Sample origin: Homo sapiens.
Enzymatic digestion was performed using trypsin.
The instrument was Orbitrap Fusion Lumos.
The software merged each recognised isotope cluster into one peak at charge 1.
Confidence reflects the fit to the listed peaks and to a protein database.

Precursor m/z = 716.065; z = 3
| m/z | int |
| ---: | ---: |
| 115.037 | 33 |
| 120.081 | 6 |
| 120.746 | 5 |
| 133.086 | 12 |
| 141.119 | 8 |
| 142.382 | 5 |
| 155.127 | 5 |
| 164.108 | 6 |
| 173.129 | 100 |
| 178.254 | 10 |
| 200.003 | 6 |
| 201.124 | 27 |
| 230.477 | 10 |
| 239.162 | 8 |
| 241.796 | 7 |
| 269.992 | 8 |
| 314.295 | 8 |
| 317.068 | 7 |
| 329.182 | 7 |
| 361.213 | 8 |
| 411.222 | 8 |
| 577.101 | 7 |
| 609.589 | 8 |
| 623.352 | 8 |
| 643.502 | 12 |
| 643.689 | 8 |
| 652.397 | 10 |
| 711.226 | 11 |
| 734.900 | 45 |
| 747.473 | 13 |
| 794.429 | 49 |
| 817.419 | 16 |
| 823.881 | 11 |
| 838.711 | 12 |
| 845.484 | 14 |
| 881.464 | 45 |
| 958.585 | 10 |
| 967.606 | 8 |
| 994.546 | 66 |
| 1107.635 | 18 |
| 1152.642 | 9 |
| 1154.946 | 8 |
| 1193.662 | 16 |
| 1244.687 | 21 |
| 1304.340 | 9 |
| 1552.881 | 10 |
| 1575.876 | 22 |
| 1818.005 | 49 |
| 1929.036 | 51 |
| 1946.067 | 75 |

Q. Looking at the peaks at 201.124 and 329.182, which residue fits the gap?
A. A gap of 128.058 fits glutamine (Q), residue mass 128.059.

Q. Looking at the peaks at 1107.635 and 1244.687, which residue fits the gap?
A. Spacing 137.052 -> histidine (H), residue mass 137.059.

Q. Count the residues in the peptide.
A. The peptide is 19 residues long.

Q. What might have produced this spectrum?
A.
1. SLQELFLAHILSPWGAEVK[Label:13C(6)15N(2)] - firm

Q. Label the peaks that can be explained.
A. 120.081 -> F immonium, 155.127 -> y1, 173.129 -> a2, 201.124 -> b2, 329.182 -> b3, 794.429 -> y7, 881.464 -> y8, 994.546 -> y9, 1107.635 -> y10, 1152.642 -> b10, 1244.687 -> y11, 1575.876 -> y14, 1818.005 -> y16, 1929.036 -> y17-NH3, 1946.067 -> y17

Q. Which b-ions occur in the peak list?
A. b2, b3 and b10.

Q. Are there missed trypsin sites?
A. Missed sites: 0.

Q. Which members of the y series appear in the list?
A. y1, y7, y8, y9, y10, y11, y14, y16 and y17.